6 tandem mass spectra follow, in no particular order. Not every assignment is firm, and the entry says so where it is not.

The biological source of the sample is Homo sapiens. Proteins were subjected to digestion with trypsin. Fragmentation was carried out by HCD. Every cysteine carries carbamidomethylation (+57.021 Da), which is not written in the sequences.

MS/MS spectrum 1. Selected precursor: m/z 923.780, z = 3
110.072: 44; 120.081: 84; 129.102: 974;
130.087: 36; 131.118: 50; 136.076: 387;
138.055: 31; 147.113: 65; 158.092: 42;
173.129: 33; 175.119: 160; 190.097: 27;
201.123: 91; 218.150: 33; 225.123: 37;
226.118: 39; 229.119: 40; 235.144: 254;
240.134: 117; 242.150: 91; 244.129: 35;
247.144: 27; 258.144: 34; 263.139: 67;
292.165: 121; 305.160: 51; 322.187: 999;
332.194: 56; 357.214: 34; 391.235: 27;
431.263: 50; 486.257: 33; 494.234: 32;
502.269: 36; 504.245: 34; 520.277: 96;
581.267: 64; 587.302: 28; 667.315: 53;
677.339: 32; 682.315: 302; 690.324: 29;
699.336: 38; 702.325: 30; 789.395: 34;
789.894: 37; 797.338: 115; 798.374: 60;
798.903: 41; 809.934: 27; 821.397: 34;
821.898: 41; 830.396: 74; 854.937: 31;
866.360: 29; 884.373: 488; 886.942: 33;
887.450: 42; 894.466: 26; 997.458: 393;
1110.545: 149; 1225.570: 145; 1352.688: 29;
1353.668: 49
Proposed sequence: VYKEM[+15.9949]YKTDLEKDIISDTSGDFR
Conf.: firm, 99%
Other possibilities: nothing close
Formula: C121H189N29O43S
Matched intensity: 72%
Fragment ions:
110.072: 44 [?]; 120.081: 84 [imm(F)]; 129.102: 974 [?];
130.087: 36 [?]; 131.118: 50 [?]; 136.076: 387 [imm(Y)];
138.055: 31 [?]; 147.113: 65 [?]; 158.092: 42 [y1-17];
173.129: 33 [int. IS-28]; 175.119: 160 [y1]; 190.097: 27 [?];
201.123: 91 [int. IS]; 218.150: 33 [?]; 225.123: 37 [?];
226.118: 39 [?]; 229.119: 40 [int. DL]; 235.144: 254 [a2];
240.134: 117 [int. KE-18]; 242.150: 91 [?]; 244.129: 35 [int. KD];
247.144: 27 [?]; 258.144: 34 [int. KE]; 263.139: 67 [b2];
292.165: 121 [int. YK]; 305.160: 51 [y2-17]; 322.187: 999 [y2];
332.194: 56 [?]; 357.214: 34 [int. KDI]; 391.235: 27 [b3];
431.263: 50 [?]; 486.257: 33 [int. DLEK]; 494.234: 32 [y4];
502.269: 36 [b4-18]; 504.245: 34 [?]; 520.277: 96 [b4];
581.267: 64 [y5]; 587.302: 28 [?]; 667.315: 53 [b5];
677.339: 32 [y12^2+]; 682.315: 302 [y6]; 690.324: 29 [?];
699.336: 38 [?]; 702.325: 30 [?]; 789.395: 34 [y14-18^2+];
789.894: 37 [y14-17^2+]; 797.338: 115 [y7]; 798.374: 60 [?];
798.903: 41 [?]; 809.934: 27 [?]; 821.397: 34 [b13-18^2+];
821.898: 41 [b13-18^2+ M+1]; 830.396: 74 [b13^2+]; 854.937: 31 [?];
866.360: 29 [y8-18]; 884.373: 488 [y8]; 886.942: 33 [b14^2+];
887.450: 42 [b14^2+ M+1]; 894.466: 26 [b7-64]; 997.458: 393 [y9];
1110.545: 149 [y10]; 1225.570: 145 [y11]; 1352.688: 29 [?];
1353.668: 49 [y12]

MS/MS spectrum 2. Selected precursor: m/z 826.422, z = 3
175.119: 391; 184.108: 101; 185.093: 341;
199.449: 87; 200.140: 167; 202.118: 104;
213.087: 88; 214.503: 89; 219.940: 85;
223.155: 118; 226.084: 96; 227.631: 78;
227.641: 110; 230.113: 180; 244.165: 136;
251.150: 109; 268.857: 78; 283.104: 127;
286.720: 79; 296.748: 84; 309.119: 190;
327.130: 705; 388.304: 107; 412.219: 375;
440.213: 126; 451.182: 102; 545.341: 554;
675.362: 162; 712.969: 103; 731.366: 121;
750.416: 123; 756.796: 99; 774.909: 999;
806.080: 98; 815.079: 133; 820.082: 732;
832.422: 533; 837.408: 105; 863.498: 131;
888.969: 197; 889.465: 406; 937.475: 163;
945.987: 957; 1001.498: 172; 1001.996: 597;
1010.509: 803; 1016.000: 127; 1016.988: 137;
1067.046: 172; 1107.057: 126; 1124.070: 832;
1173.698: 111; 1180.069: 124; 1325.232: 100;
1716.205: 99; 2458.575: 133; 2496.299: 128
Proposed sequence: QTNLENLDQAFSVAERDLGVTR via the M+1 peak
Conf.: good, 90%
Other possibilities: nothing close
Formula: C104H170N32O38
Matched intensity: 66%
Fragment ions:
175.119: 391 [y1]; 184.108: 101 [?]; 185.093: 341 [?];
199.449: 87 [?]; 200.140: 167 [?]; 202.118: 104 [a2];
213.087: 88 [b2-17]; 214.503: 89 [?]; 219.940: 85 [?];
223.155: 118 [?]; 226.084: 96 [?]; 227.631: 78 [?];
227.641: 110 [?]; 230.113: 180 [b2]; 244.165: 136 [?];
251.150: 109 [?]; 268.857: 78 [?]; 283.104: 127 [?];
286.720: 79 [?]; 296.748: 84 [?]; 309.119: 190 [?];
327.130: 705 [b3-17]; 388.304: 107 [?]; 412.219: 375 [?];
440.213: 126 [b4-17]; 451.182: 102 [?]; 545.341: 554 [y5];
675.362: 162 [y12^2+]; 712.969: 103 [?]; 731.366: 121 [?];
750.416: 123 [?]; 756.796: 99 [?]; 774.909: 999 [y14^2+];
806.080: 98 [?]; 815.079: 133 [?]; 820.082: 732 [prec-18^3+];
832.422: 533 [y15^2+]; 837.408: 105 [?]; 863.498: 131 [?];
888.969: 197 [y16^2+]; 889.465: 406 [y16^2+ M+1]; 937.475: 163 [y17-17^2+];
945.987: 957 [y17^2+]; 1001.498: 172 [y18-18^2+]; 1001.996: 597 [y18-17^2+];
1010.509: 803 [y18^2+]; 1016.000: 127 [?]; 1016.988: 137 [?];
1067.046: 172 [y19^2+]; 1107.057: 126 [?]; 1124.070: 832 [y20^2+];
1173.698: 111 [?]; 1180.069: 124 [?]; 1325.232: 100 [?];
1716.205: 99 [?]; 2458.575: 133 [?]; 2496.299: 128 [?]

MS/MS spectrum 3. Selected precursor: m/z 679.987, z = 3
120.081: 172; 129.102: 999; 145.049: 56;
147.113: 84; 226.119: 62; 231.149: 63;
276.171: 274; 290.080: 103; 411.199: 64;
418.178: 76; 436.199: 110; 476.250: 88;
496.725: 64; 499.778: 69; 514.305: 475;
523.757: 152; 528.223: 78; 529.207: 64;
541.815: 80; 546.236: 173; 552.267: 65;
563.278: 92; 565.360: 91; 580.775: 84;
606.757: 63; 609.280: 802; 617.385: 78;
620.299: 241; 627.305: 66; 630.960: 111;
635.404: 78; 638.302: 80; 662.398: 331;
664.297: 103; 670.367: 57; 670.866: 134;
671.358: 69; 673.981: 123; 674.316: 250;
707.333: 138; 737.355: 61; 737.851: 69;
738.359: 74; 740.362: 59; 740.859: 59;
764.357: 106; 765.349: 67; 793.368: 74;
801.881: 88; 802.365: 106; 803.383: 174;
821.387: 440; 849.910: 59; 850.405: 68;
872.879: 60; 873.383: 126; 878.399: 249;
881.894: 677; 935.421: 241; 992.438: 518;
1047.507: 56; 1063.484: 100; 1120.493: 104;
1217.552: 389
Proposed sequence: FKCEKQPGAGGGGGSGSGGSGAK
Conf.: firm, 99%
Other possibilities: nothing close
Formula: C82H132N28O31S
Matched intensity: 77%
Fragment ions:
120.081: 172 [imm(F)]; 129.102: 999 [y1-18]; 145.049: 56 [?];
147.113: 84 [y1]; 226.119: 62 [int. QP]; 231.149: 63 [?];
276.171: 274 [b2]; 290.080: 103 [int. CE]; 411.199: 64 [b6^2+];
418.178: 76 [int. KCE]; 436.199: 110 [b3]; 476.250: 88 [y6];
496.725: 64 [y14^2+]; 499.778: 69 [?]; 514.305: 475 [?];
523.757: 152 [b9^2+]; 528.223: 78 [?]; 529.207: 64 [?];
541.815: 80 [?]; 546.236: 173 [int. CEKQ]; 552.267: 65 [b10^2+];
563.278: 92 [y7]; 565.360: 91 [?]; 580.775: 84 [b11^2+];
606.757: 63 [?]; 609.280: 802 [b12^2+]; 617.385: 78 [?];
620.299: 241 [y8]; 627.305: 66 [?]; 630.960: 111 [y22^3+];
635.404: 78 [?]; 638.302: 80 [?]; 662.398: 331 [?];
664.297: 103 [y18-18^2+]; 670.367: 57 [?]; 670.866: 134 [?];
671.358: 69 [?]; 673.981: 123 [prec-18^3+]; 674.316: 250 [prec-17^3+];
707.333: 138 [y9]; 737.355: 61 [y19^2+]; 737.851: 69 [y19^2+ M+1];
738.359: 74 [y19^2+ M+2]; 740.362: 59 [?]; 740.859: 59 [?];
764.357: 106 [y10]; 765.349: 67 [?]; 793.368: 74 [y20-17^2+];
801.881: 88 [y20^2+]; 802.365: 106 [?]; 803.383: 174 [b6-18];
821.387: 440 [b6]; 849.910: 59 [?]; 850.405: 68 [?];
872.879: 60 [y21-18^2+]; 873.383: 126 [b20-18^2+]; 878.399: 249 [y12];
881.894: 677 [y21^2+]; 935.421: 241 [y13]; 992.438: 518 [y14];
1047.507: 56 [?]; 1063.484: 100 [y15]; 1120.493: 104 [y16];
1217.552: 389 [b12]

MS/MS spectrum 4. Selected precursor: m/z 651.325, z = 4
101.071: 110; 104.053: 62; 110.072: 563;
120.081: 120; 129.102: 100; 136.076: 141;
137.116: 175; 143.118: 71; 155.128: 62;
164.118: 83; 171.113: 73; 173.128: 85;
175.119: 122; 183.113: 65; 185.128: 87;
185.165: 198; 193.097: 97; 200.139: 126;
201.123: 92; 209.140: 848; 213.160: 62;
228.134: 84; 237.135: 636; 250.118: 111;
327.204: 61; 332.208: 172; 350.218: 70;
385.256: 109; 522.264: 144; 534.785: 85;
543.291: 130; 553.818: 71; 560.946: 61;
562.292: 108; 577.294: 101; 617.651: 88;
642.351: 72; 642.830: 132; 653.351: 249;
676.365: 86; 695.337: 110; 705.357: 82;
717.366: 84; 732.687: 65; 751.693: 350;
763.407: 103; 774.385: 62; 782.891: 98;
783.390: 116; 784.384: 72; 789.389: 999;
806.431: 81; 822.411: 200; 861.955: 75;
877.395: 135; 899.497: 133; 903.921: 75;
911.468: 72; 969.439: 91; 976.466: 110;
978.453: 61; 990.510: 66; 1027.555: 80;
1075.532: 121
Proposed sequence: HVIGLQMGSN[+0.9840]RGASQAGMTGYGRPR
Conf.: tentative, 60%
Other possibilities: HVIGLQ[+0.9840]MGSNRGASQAGMTGYGRPR (speculative, 25%)
Positional isomers that this scan does not fully resolve.
Fragment ions under the best match:
101.071: 110 [imm(Q)]; 104.053: 62 [imm(M)]; 110.072: 563 [imm(H)];
120.081: 120 [?]; 129.102: 100 [?]; 136.076: 141 [imm(Y)];
137.116: 175 [?]; 143.118: 71 [int. IG-28]; 155.128: 62 [?];
164.118: 83 [?]; 171.113: 73 [int. IG]; 173.128: 85 [?];
175.119: 122 [y1]; 183.113: 65 [?]; 185.128: 87 [?];
185.165: 198 [int. VI-28]; 193.097: 97 [?]; 200.139: 126 [?];
201.123: 92 [?]; 209.140: 848 [a2]; 213.160: 62 [int. VI];
228.134: 84 [?]; 237.135: 636 [b2]; 250.118: 111 [?];
327.204: 61 [?]; 332.208: 172 [b3-18]; 350.218: 70 [b3];
385.256: 109 [?]; 522.264: 144 [y15^3+]; 534.785: 85 [?];
543.291: 130 [?]; 553.818: 71 [?]; 560.946: 61 [?];
562.292: 108 [?]; 577.294: 101 [?]; 617.651: 88 [?];
642.351: 72 [?]; 642.830: 132 [?]; 653.351: 249 [?];
676.365: 86 [?]; 695.337: 110 [?]; 705.357: 82 [b14^2+];
717.366: 84 [?]; 732.687: 65 [y21^3+]; 751.693: 350 [y22^3+];
763.407: 103 [?]; 774.385: 62 [y15-17^2+]; 782.891: 98 [y15^2+];
783.390: 116 [y15^2+ M+1]; 784.384: 72 [?]; 789.389: 999 [y23^3+];
806.431: 81 [y7]; 822.411: 200 [y24^3+]; 861.955: 75 [?];
877.395: 135 [?]; 899.497: 133 [?]; 903.921: 75 [y18-17^2+];
911.468: 72 [?]; 969.439: 91 [?]; 976.466: 110 [?];
978.453: 61 [?]; 990.510: 66 [?]; 1027.555: 80 [?];
1075.532: 121 [?]

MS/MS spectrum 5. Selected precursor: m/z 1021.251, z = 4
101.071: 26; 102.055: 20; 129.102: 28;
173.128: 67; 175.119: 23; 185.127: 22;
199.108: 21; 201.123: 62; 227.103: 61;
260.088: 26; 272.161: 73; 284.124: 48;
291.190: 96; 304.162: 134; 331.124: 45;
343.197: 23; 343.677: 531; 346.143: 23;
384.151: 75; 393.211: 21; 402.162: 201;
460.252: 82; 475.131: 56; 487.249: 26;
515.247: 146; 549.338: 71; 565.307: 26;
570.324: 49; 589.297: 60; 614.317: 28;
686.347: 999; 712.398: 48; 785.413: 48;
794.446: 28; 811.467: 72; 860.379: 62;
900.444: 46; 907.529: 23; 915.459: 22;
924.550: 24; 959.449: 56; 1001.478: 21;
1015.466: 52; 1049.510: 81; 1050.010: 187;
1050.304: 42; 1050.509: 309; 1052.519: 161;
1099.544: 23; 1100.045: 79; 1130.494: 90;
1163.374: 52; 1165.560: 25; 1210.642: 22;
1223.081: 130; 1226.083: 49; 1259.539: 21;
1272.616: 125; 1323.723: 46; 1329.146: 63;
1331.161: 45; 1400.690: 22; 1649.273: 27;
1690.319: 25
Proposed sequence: SLAANLQLLTQGQSEQKPLILTEDDDEDDDVPEGVER via the M+1 peak
Conf.: good, 90%
Other possibilities: nothing close
Formula: C171H278N46O69
Matched intensity: 56%
Fragment ions:
101.071: 26 [imm(Q)]; 102.055: 20 [imm(E)]; 129.102: 28 [?];
173.128: 67 [a2]; 175.119: 23 [y1]; 185.127: 22 [int. LA];
199.108: 21 [int. PE-28]; 201.123: 62 [b2]; 227.103: 61 [int. PE];
260.088: 26 [?]; 272.161: 73 [b3]; 284.124: 48 [int. PEG];
291.190: 96 [?]; 304.162: 134 [y2]; 331.124: 45 [?];
343.197: 23 [b4]; 343.677: 531 [y6^2+]; 346.143: 23 [?];
384.151: 75 [?]; 393.211: 21 [y7^2+]; 402.162: 201 [int. GQSE];
460.252: 82 [y4]; 475.131: 56 [int. EDDD]; 487.249: 26 [?];
515.247: 146 [?]; 549.338: 71 [?]; 565.307: 26 [?];
570.324: 49 [b6]; 589.297: 60 [y5]; 614.317: 28 [?];
686.347: 999 [y6]; 712.398: 48 [?]; 785.413: 48 [y7];
794.446: 28 [b8-17]; 811.467: 72 [b8]; 860.379: 62 [?];
900.444: 46 [y8]; 907.529: 23 [b9-17]; 915.459: 22 [?];
924.550: 24 [b9]; 959.449: 56 [?]; 1001.478: 21 [?];
1015.466: 52 [y9]; 1049.510: 81 [?]; 1050.010: 187 [?];
1050.304: 42 [?]; 1050.509: 309 [?]; 1052.519: 161 [?];
1099.544: 23 [?]; 1100.045: 79 [?]; 1130.494: 90 [y10];
1163.374: 52 [?]; 1165.560: 25 [?]; 1210.642: 22 [?];
1223.081: 130 [?]; 1226.083: 49 [?]; 1259.539: 21 [y11];
1272.616: 125 [?]; 1323.723: 46 [?]; 1329.146: 63 [?];
1331.161: 45 [?]; 1400.690: 22 [?]; 1649.273: 27 [?];
1690.319: 25 [?]

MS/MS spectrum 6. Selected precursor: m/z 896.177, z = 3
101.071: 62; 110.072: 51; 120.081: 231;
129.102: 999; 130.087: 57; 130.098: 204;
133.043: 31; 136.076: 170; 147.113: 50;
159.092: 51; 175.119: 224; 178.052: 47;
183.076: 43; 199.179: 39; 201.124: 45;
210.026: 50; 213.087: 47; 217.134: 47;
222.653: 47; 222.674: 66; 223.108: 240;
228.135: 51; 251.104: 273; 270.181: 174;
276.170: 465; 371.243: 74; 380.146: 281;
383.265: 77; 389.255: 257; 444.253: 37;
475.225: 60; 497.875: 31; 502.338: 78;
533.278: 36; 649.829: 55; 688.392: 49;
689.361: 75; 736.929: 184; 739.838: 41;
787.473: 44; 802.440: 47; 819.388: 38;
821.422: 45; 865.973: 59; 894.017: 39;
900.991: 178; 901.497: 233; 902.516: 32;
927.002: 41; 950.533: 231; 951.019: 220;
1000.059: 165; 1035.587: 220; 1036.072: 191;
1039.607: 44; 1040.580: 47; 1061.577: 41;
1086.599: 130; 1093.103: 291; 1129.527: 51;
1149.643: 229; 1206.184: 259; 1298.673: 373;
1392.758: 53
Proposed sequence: FKILDAVVAQEPLHRGGGQIIPTAR
Conf.: good, 90%
Other possibilities: nothing close
Formula: C121H200N36O33
Matched intensity: 44%
Fragment ions:
101.071: 62 [imm(Q)]; 110.072: 51 [imm(H)]; 120.081: 231 [imm(F)];
129.102: 999 [?]; 130.087: 57 [?]; 130.098: 204 [?];
133.043: 31 [?]; 136.076: 170 [?]; 147.113: 50 [?];
159.092: 51 [?]; 175.119: 224 [y1]; 178.052: 47 [?];
183.076: 43 [?]; 199.179: 39 [?]; 201.124: 45 [?];
210.026: 50 [?]; 213.087: 47 [?]; 217.134: 47 [?];
222.653: 47 [?]; 222.674: 66 [?]; 223.108: 240 [?];
228.135: 51 [?]; 251.104: 273 [?]; 270.181: 174 [int. AVV];
276.170: 465 [b2]; 371.243: 74 [b3-18]; 380.146: 281 [?];
383.265: 77 [?]; 389.255: 257 [b3]; 444.253: 37 [y4];
475.225: 60 [?]; 497.875: 31 [?]; 502.338: 78 [b4];
533.278: 36 [?]; 649.829: 55 [?]; 688.392: 49 [b6];
689.361: 75 [?]; 736.929: 184 [y14^2+]; 739.838: 41 [?];
787.473: 44 [b7]; 802.440: 47 [?]; 819.388: 38 [?];
821.422: 45 [?]; 865.973: 59 [?]; 894.017: 39 [?];
900.991: 178 [y17^2+]; 901.497: 233 [y17^2+ M+1]; 902.516: 32 [?];
927.002: 41 [?]; 950.533: 231 [y18^2+]; 951.019: 220 [?];
1000.059: 165 [y19^2+]; 1035.587: 220 [y20^2+]; 1036.072: 191 [?];
1039.607: 44 [?]; 1040.580: 47 [?]; 1061.577: 41 [?];
1086.599: 130 [?]; 1093.103: 291 [y21^2+]; 1129.527: 51 [?];
1149.643: 229 [y22^2+]; 1206.184: 259 [y23^2+]; 1298.673: 373 [?];
1392.758: 53 [?]